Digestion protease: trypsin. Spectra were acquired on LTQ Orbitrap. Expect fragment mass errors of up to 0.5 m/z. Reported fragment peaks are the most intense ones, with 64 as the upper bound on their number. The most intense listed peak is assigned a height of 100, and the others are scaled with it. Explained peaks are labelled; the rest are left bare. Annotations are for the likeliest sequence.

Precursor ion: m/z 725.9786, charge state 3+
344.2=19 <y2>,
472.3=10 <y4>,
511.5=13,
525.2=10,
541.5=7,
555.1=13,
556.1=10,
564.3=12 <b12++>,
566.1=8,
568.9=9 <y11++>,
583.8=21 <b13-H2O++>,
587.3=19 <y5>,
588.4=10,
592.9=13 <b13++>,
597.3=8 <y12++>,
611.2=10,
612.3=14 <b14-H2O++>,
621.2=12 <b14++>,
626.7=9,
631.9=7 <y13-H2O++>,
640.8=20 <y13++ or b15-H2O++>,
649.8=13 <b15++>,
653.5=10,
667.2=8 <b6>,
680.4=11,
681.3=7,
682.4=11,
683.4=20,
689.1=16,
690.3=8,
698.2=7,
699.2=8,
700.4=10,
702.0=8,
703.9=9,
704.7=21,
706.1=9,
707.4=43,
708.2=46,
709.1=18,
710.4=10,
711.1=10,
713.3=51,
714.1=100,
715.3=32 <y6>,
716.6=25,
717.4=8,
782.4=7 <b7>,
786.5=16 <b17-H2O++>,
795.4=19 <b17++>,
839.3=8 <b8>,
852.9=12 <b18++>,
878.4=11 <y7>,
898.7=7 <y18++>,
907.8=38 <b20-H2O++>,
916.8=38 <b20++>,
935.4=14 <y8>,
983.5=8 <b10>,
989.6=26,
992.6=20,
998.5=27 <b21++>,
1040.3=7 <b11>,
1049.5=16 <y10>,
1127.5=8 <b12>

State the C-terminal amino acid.
Arginine [R].

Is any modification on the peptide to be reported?
Yes, modified as follows: a heavy SILAC label on R22.

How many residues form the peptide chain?
Number of residues: 22.

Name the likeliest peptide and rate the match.
* HQGGWTDGGSGSGGGYQDGAYR(+6.02)	firm, 99%

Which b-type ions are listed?
b6, b7, b8, b10, b11, b12, b13, b14, b15, b17, b18, b20 and b21.